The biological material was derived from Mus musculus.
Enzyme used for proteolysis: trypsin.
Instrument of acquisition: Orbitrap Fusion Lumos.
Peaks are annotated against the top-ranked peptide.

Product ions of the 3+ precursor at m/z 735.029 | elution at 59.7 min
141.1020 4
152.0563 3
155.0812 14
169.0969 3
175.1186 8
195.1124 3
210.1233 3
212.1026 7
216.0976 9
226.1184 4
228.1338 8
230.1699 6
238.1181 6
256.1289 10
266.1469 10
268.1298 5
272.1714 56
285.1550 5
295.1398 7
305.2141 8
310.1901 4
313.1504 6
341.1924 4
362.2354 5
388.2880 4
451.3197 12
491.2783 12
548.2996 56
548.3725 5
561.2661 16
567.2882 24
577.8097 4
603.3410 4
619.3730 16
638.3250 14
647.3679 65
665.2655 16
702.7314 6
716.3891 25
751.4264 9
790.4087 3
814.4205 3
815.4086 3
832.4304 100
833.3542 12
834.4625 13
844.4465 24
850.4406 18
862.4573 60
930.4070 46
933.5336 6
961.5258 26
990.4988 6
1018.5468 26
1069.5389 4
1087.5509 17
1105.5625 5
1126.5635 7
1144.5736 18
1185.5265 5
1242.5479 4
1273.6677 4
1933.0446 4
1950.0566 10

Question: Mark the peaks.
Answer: int PA-CO (141.10) | int GP (155.08) | int PA (169.10) | y1 (175.12) | int PP (195.11) | int GPG (212.10) | int SQ (216.10) | int QV (228.13) | int PGT-H2O (238.12) | int PGT (256.13) | y2 (272.17) | int QVG (285.16) | whole tag (305.21) | int GPGT (313.15) | y3-H3PO4 (341.19) | b1 (362.24) | b2 (491.28) | b3 (548.30) | y5-H3PO4 (567.29) | a4 (619.37) | y6-H3PO4 (638.33) | b4 (647.37) | y5 (665.27) | b5-H2O (716.39) | y8-H3PO4 (832.43) | y7 (833.35) | a6 (834.46) | b6-H2O (844.45) | b6 (862.46) | y8 (930.41) | a7 (933.53) | b7 (961.53) | y10-H3PO4 (990.50) | b8 (1018.55) | y11-H3PO4 (1087.55) | y12-H3PO4 (1144.57) | y11 (1185.53) | y12 (1242.55) | b11 (1273.67)

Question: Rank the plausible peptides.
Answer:
1) (tmtpro)-GEGVSQVGPGTPPAPES(ph)PR	0.99

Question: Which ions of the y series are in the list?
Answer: y1, y2, y5, y7, y8, y11 and y12.